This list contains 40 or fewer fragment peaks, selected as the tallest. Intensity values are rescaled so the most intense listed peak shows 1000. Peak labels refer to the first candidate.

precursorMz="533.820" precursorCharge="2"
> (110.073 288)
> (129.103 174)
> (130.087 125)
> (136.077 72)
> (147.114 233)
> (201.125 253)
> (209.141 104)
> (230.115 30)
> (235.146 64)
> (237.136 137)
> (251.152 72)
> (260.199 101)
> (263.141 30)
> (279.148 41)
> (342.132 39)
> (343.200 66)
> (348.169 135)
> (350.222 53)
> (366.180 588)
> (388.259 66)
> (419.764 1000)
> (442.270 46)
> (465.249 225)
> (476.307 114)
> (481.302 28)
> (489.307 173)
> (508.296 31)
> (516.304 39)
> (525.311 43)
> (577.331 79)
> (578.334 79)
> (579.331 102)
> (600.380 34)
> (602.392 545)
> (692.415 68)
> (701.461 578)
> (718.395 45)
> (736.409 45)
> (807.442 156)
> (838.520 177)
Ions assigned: 419.764 [y8++], 366.180 [b3], 701.461 [y7], 602.392 [y6], 110.073 [immonium H], 201.125 [a2], 147.114 [y1], 465.249 [b4], 838.520 [y8], 129.103 [y1-H2O], 489.307 [y5], 807.442 [b8], 237.136 [int HV], 348.169 [b3-H2O], 130.087 [y1-NH3], 476.307 [y9++], 209.141 [int HV-CO], 260.199 [y2], 578.334 [b5], 251.152 [int IH], 343.200 [int ITGA], 388.259 [y4], 350.222 [int IHV], 718.395 [b7-H2O], 736.409 [b7], 525.311 [parent-NH3++], 230.115 [int TGA]
First choice: DIHVITGALK
Confidence: 0.99
Theoretical neutral mass: 1065.6182 Da
Explained intensity: 89%
From protein: Rho GTPase-activating protein 12 (ARHGAP12, Q8IWW6)
Species: Homo sapiens
Neutral mass: 1065.625 Da

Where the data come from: Sample origin: Homo sapiens. Fragmented by HCD.